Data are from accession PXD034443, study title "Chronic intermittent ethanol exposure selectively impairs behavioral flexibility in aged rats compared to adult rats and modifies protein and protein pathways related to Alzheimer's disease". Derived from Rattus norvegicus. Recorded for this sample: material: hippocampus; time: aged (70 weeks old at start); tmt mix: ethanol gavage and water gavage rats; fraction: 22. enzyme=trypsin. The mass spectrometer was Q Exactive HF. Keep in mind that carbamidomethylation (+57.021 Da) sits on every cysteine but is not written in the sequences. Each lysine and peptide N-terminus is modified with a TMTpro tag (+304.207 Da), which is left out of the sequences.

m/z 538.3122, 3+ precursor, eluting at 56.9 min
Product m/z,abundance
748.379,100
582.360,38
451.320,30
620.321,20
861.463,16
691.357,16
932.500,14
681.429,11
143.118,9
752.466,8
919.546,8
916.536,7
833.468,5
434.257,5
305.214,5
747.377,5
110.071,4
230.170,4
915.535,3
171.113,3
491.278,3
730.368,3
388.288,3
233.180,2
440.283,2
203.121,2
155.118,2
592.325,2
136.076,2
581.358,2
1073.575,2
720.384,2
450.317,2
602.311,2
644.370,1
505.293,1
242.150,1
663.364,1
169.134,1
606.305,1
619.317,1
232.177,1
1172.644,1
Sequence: EGEAGIAVMK
Estimated confidence: confident
Mods: only the fixed ones
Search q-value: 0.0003
Precursor neutral mass: 1611.915 Da
Residues whose order the peaks leave open: none
Labelled peaks: b5 = 748.379 | y2 = 582.360 | y1 = 451.320 | b3 = 620.321 | b6 = 861.463 | b4 = 691.357 | b7 = 932.500 | y3 = 681.429 | int(GI-CO) = 143.118 | y4 = 752.466 | a6 = 833.468 | b1 = 434.257 | whole tag = 305.214 | int(GI) = 171.113 | b2 = 491.278 | b5-H2O = 730.368 | a3 = 592.325 | a5 = 720.384 | b3-H2O = 602.311 | int(AGI) = 242.150 | a4 = 663.364